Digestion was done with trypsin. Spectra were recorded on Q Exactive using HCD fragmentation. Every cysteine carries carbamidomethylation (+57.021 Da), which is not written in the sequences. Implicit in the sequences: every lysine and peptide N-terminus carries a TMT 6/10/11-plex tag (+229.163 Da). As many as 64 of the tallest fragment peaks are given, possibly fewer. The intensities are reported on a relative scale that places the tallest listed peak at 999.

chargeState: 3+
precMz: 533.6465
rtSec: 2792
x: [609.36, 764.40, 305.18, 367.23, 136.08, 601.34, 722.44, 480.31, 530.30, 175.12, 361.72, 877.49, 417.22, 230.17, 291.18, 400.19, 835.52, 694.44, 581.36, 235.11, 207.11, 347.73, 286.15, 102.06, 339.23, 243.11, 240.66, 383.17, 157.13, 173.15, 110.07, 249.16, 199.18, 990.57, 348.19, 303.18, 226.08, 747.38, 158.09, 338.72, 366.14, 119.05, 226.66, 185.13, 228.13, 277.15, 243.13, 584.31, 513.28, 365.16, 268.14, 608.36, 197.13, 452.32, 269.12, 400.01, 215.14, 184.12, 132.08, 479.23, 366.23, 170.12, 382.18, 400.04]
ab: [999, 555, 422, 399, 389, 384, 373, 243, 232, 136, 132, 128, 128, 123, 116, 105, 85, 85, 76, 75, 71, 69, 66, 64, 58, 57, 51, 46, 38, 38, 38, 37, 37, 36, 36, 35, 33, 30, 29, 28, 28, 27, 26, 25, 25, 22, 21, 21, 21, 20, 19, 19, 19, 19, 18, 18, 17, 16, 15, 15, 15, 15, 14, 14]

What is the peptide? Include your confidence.
HLEIIYAINQR [almost certain, 99%]

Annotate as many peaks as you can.
E immonium = 102.06 | H immonium = 110.07 | Y immonium = 136.08 | int(AI-28) = 157.13 | y1-17 = 158.09 | y1 = 175.12 | b1^2+ = 184.12 | int(AI) = 185.13 | int(YA-28) = 207.11 | int(LE-28) = 215.14 | int(IN) = 228.13 | cleaved tag = 230.17 | int(YA) = 235.11 | b2^2+ = 240.66 | int(NQ) = 243.11 | int(LE) = 243.13 | int(IY-28) = 249.16 | int(IY) = 277.15 | y2-17 = 286.15 | y2 = 303.18 | b3^2+ = 305.18 | a1 = 339.23 | int(IYA) = 348.19 | b4^2+ = 361.72 | b1 = 367.23 | y3-17 = 400.19 | y3 = 417.22 | a2 = 452.32 | b2 = 480.31 | y4-17 = 513.28 | y4 = 530.30 | a3 = 581.36 | y5-17 = 584.31 | y5 = 601.34 | b3 = 609.36 | a4 = 694.44 | b4 = 722.44 | y6-17 = 747.38 | y6 = 764.40 | b5 = 835.52 | y7 = 877.49 | y8 = 990.57

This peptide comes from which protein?
Glycogen phosphorylase, brain form (Pygb, P53534), residues 400 to 410.